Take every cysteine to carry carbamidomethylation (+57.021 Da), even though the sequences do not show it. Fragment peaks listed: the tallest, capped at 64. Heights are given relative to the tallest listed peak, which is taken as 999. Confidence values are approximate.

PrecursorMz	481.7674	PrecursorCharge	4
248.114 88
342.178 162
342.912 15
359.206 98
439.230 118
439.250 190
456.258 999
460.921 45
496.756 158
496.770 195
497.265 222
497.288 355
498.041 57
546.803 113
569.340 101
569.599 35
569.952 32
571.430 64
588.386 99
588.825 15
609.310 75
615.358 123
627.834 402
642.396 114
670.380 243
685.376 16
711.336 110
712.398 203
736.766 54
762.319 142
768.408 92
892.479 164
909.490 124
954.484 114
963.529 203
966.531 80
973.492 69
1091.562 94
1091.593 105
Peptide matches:
1. AKGQPREPQVYTLPPSR (0.90)
Molecular formula: C85H138N26O25; Calculated mass: 1923.0326 Da; Share of listed intensity explained: 43%; Cleavages seen: 6 of 16; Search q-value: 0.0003; Order not fixed by the main ion series: A1-Q9, P15-R17
Assignments: {"342.178": "y3-NH3", "359.206": "y3", "439.230": "y4-NH3", "456.258": "y4", "496.770": "b9++", "569.340": "y5", "627.834": "b11++", "670.380": "y6", "1091.593": "b10"}

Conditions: The sample was digested using trypsin. Data were collected on Q Exactive.